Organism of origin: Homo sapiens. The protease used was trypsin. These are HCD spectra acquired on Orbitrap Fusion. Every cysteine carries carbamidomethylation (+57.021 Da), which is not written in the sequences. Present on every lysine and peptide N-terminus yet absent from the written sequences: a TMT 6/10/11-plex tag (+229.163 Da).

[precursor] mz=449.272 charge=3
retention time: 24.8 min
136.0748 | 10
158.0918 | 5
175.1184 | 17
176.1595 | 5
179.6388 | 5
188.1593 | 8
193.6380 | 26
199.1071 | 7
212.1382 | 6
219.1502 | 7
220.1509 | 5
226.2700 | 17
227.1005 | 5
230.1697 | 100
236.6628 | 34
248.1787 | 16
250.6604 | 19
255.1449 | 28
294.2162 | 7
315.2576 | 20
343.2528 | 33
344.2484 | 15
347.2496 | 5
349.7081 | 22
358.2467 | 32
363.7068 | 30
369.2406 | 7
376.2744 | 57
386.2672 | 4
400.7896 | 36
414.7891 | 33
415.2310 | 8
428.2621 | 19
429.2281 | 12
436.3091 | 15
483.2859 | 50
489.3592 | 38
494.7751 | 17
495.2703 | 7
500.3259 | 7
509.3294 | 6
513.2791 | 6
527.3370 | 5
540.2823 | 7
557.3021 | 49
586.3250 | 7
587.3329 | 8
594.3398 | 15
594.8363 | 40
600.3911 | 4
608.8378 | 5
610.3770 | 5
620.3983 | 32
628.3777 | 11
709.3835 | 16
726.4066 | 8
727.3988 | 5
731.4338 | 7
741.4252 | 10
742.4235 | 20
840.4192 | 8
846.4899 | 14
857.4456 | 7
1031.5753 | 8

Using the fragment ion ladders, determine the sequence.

A precursor at m/z 449.272 with charge 3+ means a neutral mass of 1344.794 Da.

y series from the C-terminal end, starting value H2O + H+ (19.018):
y1 376.2744: +357.2566 = K(+229.16)
y2 489.3592: +113.0848 = L/I
y3 620.3983: +131.0391 = M
y5 846.4899: +226.0916 = possibly E + P
Step from the last y ion to MH+: 499.31 = possibly N + R, after taking off the terminal +229.16

Reading from the N-terminal end, the b series starts at a proton (1.007):
b1 386.2672: +385.2599 = R with the terminal +229.16
b 726.4066: +340.1394 = an unread stretch
b 857.4456: +131.0390 = M
From the last b ion to the whole peptide (MH+, less water): 470.35 = possibly K(+229.16) + L/I

Across the two ladders, b 386.2672 to the complement of y 846.4899: 114.05 = N

Partial sequence: RN(226.0916 Da)MLK. L = Leu or Ile.

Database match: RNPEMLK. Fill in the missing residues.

Gap 226.0916 -> PE (226.095)
The peptide's calculated mass is 1344.795 Da.

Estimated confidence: very high
Fragment assignments: b1++ 193.6380; whole tag 230.1697; b2++ 250.6604; b4++ 363.7068; y1 376.2744; b1 386.2672; y5-NH3++ 415.2310; b5++ 429.2281; b2-NH3 483.2859; y2 489.3592; y3 620.3983; b4-NH3 709.3835; b4 726.4066; y4-H2O 731.4338; b5-NH3 840.4192; y5 846.4899; b5 857.4456